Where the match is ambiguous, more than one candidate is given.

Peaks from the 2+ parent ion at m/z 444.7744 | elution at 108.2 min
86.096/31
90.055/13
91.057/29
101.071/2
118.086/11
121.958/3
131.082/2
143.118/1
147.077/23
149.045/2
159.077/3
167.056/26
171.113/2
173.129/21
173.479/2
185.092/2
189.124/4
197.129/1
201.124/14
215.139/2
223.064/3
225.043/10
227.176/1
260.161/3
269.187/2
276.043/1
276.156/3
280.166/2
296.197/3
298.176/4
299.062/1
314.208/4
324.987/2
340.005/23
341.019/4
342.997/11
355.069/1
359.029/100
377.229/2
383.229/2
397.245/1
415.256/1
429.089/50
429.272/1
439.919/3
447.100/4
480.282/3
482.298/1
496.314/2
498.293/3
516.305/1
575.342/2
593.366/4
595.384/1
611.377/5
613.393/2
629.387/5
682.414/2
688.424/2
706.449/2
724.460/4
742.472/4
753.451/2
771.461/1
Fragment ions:
| m/z | ion |
|---|---|
| 90.055 | y1+ |
| 147.077 | y2+ |
| 260.161 | y3+ |
| 575.342 | y6+ |
| 688.424 | y7+ |
| 201.124 | b2+ |
| 314.208 | b3+ |
| 415.256 | b4+ |
| 516.305 | b5+ |
| 629.387 | b6+ |
| 742.472 | b7+ |
| 296.197 | b3-H2O+ |
| 397.245 | b4-H2O+ |
| 498.293 | b5-H2O+ |
| 611.377 | b6-H2O+ |
| 724.460 | b7-H2O+ |
| 173.129 | a2+ |
| 429.272 | LLTT internal |
| 86.096 | imm L/I |
Hits:
- SLLTTLIGA (medium)
- SILTTLIQ (very low)

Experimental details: The sample is from Homo sapiens. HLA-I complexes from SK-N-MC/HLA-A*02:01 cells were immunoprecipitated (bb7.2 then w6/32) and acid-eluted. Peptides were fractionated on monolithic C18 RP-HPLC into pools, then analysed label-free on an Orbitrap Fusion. The sample: run type: fraction series; strain: SK-N-MC expressing HLA-A*02:01; material: cells; health: Ewing sarcoma; treatment: interferon gamma; dose: 100 IU/mL; time: 24 h; extract: HLA class I peptides (bb7.2 immunoprecipitation); fraction: 2. Which protease was used? None; the peptides were measured undigested. Instrument: Orbitrap Fusion, HCD.